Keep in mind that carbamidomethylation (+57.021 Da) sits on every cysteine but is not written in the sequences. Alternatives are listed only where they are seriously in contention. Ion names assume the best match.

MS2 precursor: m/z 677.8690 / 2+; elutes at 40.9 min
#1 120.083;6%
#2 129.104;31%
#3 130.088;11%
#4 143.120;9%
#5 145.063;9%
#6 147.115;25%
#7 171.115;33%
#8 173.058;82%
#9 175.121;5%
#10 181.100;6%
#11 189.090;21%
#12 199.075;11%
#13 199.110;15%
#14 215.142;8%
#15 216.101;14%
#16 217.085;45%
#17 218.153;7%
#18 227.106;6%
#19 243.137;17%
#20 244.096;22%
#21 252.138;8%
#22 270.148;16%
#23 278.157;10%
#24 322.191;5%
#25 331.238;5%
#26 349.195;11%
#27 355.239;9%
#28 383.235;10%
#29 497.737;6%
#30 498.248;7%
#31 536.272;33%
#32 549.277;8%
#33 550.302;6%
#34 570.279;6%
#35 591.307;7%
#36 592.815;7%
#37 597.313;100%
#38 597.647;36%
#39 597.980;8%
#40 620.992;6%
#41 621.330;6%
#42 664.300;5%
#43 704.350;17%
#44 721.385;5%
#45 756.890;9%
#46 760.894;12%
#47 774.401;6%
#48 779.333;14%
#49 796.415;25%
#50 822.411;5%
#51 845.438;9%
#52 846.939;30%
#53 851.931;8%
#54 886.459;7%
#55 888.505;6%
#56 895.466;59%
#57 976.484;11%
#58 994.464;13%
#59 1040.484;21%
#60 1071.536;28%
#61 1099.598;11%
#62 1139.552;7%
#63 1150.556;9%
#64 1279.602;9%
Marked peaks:
  175.12 y1
  498.25 y4
  774.40 y6
  845.44 y7
  1071.54 y9
  536.27 y9++
  592.82 y10++
  171.12 b2
  143.12 a2
Likeliest peptide: AVLPEAYLHGER 90%
Calculated mass: 1353.7041 Da; Mass error: +14.3 ppm; Cleavages seen: 6 of 11; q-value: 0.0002

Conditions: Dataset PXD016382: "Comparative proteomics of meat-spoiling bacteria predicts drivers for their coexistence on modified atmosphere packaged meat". Sample details: material: bacterial cells; medium: meat simulation medium; time: exponential growth phase. Digestion was done with trypsin. Fragmentation was carried out by HCD, with Q Exactive HF-X as the instrument.